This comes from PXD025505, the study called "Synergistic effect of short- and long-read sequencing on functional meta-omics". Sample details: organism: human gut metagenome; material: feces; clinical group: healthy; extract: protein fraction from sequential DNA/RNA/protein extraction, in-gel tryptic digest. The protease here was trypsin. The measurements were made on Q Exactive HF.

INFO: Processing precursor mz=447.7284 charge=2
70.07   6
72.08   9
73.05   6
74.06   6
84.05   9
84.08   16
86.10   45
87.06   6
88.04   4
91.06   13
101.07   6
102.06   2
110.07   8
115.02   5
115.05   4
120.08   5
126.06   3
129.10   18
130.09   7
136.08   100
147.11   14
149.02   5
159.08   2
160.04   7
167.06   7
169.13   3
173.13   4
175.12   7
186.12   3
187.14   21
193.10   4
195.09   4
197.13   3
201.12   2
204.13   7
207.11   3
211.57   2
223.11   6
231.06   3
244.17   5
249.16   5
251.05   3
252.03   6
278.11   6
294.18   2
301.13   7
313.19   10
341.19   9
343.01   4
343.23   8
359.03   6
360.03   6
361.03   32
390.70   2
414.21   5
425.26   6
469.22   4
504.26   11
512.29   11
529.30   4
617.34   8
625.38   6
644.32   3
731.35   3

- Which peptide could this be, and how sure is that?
  GGYIYHGK
Estimated confidence: firm

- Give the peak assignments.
  immonium K-NH3: 84.08
immonium L/I: 86.10
a2+: 87.06
immonium H: 110.07
b2+: 115.05
y1-H2O+: 129.10
y1-NH3+: 130.09
immonium Y: 136.08
y1+: 147.11
y2-H2O+: 186.12
internal HG: 195.09
y2+: 204.13
b3+: 278.11
internal YH: 301.13
y3+: 341.19
y6++: 390.70
internal IYH: 414.21
y4+: 504.26
y5+: 617.34

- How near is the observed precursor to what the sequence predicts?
  A theoretical m/z of 447.7271 puts the error at +3.0 ppm.

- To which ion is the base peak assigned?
  The ion at m/z 136.08 is immonium Y, corresponding to the immonium ion of tyrosine.

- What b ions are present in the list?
  b2 and b3.

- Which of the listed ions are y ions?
  y1, y2, y3, y4, y5 and y6.